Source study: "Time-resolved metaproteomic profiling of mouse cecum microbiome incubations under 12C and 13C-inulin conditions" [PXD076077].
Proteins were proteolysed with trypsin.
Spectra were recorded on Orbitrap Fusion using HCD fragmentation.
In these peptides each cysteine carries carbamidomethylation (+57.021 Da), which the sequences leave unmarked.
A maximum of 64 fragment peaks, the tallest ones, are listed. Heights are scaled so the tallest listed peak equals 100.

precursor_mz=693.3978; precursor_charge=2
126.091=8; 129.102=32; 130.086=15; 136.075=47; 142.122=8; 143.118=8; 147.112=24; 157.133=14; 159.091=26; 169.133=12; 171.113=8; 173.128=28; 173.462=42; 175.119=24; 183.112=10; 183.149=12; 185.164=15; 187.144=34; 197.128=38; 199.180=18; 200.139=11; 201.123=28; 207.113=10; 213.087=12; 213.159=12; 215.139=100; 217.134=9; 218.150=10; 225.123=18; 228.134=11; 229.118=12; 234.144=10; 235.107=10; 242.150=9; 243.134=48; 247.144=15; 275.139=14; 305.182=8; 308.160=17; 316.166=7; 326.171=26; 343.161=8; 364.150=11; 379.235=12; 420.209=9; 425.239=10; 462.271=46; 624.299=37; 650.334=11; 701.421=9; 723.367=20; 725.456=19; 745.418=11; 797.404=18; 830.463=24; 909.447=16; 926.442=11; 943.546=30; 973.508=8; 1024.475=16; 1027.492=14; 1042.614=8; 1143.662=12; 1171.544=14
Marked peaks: y1 +K 147.11 | y6 701.42 | y7 +E 830.46 | y8 +L 943.55 | y9 +V 1042.61 | y10 +T 1143.66 | b2 +EL 243.13 | y1-H2O 129.10 | y1-NH3 130.09 | b2-H2O 225.12 | b3-H2O 326.17 | b4-H2O 425.24 | a2 215.14 | int(LND) 343.16
Peptide matches: {"ELTVLELNDLVK": "good, 95%"}
Modified residues: none; Formula: C62H108N14O21; Share of listed intensity explained: 31%; Cleavages seen: 6 of 11; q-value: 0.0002; Measured neutral mass: 1384.781 Da; Residues the ladder does not order: E1-L2, L7-V11
Likely co-fragmented peptide: ELLTEFGMPFAK [z=2] - y2 218.15 | y4 462.27 | y6 650.33 | y7 797.40 | y8 926.44 | y9 1027.49